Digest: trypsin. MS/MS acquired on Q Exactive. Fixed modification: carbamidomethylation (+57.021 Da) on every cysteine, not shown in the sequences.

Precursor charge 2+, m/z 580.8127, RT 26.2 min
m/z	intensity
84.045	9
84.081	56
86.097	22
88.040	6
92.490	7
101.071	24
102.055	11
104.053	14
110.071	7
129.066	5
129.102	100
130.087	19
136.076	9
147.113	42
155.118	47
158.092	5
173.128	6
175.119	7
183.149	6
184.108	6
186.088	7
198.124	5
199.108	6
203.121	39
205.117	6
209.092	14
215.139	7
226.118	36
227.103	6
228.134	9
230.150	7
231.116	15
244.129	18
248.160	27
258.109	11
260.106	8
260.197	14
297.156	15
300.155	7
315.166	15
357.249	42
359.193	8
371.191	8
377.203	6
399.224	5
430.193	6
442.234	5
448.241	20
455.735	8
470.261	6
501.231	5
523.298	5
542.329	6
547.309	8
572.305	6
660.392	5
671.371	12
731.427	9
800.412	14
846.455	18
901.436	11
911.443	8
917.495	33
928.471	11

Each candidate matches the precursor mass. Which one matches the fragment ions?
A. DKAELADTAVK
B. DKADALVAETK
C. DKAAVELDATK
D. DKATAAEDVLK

DKADALVAETK, candidate B.

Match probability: 0.99
Assigned peaks:
| m/z | ion |
|---|---|
| 129.102 | y_1-18 |
| 84.081 | K-17 immonium |
| 147.113 | y_1 |
| 226.118 | b_2-18 |
| 917.495 | y_9 |
| 248.160 | y_2 |
| 86.097 | L/I immonium |
| 448.241 | y_4 |
| 130.087 | y_1-17 |
| 244.129 | b_2 |
| 846.455 | y_8 |
| 315.166 | b_3 |
| 297.156 | b_3-18 |
| 102.055 | E immonium |
| 258.109 | ADA internal |
| 84.045 | E-18 immonium |
| 731.427 | y_7 |
| 371.191 | ADAL internal |
| 359.193 | y_3-18 |
| 547.309 | y_5 |
| 230.150 | y_2-18 |
| 300.155 | DAL internal |
| 227.103 | b_2-17 |
| 88.040 | a_1 |
| 430.193 | b_4 |
| 377.203 | y_3 |
| 399.224 | DALV internal |
| 523.298 | y_10^2+ |
| 501.231 | b_5 |
| 660.392 | y_6 |
Probable co-eluting peptide: VMQEEGQPLK, 2+, precursor 579.79. Ions: b_2 231.116, y_2 260.197, y_3 357.249, y_5 542.329, y_6 671.371, y_7 800.412, y_8 928.471